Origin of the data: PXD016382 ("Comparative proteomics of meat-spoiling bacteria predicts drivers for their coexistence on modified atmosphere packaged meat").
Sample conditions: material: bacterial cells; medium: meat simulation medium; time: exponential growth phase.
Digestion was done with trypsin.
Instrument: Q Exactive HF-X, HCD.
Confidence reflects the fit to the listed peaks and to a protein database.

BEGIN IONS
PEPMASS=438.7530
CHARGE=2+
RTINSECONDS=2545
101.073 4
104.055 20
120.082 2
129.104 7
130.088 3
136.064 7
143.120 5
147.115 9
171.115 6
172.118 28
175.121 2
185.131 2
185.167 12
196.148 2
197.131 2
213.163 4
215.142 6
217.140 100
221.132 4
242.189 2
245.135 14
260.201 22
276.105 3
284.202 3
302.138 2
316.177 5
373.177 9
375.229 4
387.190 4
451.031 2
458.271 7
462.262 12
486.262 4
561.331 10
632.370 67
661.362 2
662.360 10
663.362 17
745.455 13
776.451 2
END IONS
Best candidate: MIAVSDLK
Reliability: very strong
Close rivals: nothing close
Modified residues: none
Molecular formula: C38H69N9O12S
Intensity explained: 72%
Bonds covered: 7 of 7
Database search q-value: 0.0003
From protein: Elongation factor P (efp, A0A1D2LCJ3)
Organism: Brochothrix thermosphacta
Stretches of unproven order: none
Marked peaks:
104.055  imm M
129.104  y1-H2O
130.088  y1-NH3
143.120  AV-CO internal
147.115  y1
171.115  AV internal
185.131  IA internal
217.140  a2
242.189  y2-H2O
245.135  b2
260.201  y2
284.202  IAV internal
302.138  VSD internal
316.177  b3
373.177  AVSD internal
375.229  y3
462.262  y4
561.331  y5
632.370  y6
745.455  y7